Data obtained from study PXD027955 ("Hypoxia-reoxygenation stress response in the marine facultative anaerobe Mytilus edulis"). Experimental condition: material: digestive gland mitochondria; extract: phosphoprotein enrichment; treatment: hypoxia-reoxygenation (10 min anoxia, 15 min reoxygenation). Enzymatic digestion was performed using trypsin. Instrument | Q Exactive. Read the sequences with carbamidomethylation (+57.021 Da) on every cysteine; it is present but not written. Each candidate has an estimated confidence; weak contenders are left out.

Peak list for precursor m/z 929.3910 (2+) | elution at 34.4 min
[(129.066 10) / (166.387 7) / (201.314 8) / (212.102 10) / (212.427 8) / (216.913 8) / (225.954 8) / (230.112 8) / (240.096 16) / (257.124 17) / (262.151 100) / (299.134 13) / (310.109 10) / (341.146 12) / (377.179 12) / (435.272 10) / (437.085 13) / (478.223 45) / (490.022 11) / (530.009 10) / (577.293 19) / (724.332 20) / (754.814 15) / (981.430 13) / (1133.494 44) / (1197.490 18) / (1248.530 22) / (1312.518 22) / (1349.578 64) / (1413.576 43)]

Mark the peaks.
y2+ = 262.151 | y3+ = 377.179 | y4+ = 478.223 | y5+ = 577.293 | y6+ = 724.332 | y8+ = 981.430 | y10+ = 1197.490 | y11+ = 1312.518 | y12+ = 1413.576 | y11-CH4SO+ = 1248.530 | y12-CH4SO+ = 1349.578 | b3-H2O+ = 299.134 | internal-TQ-H2O = 212.102 | internal-TQ = 230.112 | internal-QQ = 257.124

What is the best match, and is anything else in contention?
STQQTDSEEQM[Oxidation]VTDSR (99%)

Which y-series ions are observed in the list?
y2, y3, y4, y5, y6, y8, y10, y11 and y12.